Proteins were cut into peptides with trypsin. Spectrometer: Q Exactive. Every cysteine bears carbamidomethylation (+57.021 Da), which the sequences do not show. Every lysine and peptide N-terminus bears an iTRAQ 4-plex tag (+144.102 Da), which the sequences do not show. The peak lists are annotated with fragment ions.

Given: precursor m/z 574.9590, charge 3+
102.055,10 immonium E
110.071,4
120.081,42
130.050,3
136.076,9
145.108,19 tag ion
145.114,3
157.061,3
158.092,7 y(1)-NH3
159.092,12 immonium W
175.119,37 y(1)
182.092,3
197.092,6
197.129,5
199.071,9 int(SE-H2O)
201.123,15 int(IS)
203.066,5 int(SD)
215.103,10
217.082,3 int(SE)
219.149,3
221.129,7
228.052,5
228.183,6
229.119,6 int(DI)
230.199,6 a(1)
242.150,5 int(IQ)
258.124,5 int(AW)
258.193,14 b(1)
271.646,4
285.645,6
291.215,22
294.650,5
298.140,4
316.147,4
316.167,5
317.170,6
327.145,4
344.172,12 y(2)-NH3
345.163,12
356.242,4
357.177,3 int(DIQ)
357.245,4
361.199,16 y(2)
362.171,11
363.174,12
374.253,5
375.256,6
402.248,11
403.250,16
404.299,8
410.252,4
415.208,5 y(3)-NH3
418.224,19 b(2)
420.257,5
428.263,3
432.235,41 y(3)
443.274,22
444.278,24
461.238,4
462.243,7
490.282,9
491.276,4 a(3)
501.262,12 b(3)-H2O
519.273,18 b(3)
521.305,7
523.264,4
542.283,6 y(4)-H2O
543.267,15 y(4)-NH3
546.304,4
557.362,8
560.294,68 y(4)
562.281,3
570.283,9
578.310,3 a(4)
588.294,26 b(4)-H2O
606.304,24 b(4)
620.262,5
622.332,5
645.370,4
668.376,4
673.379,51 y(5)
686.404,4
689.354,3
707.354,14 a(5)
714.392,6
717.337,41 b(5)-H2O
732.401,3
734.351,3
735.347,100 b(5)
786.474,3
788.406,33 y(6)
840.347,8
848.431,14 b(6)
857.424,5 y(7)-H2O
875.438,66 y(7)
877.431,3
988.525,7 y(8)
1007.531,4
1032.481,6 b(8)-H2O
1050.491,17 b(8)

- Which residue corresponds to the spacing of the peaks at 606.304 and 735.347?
  A difference of 129.043 is observed; it matches glutamate (E), residue mass 129.043.

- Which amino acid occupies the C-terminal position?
  R = arginine.

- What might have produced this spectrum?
  ICTSEISDIQAWR - confident, 99%

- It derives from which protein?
  Serine protease 52 (Prss52, Q9D9M0), residues 161 to 173.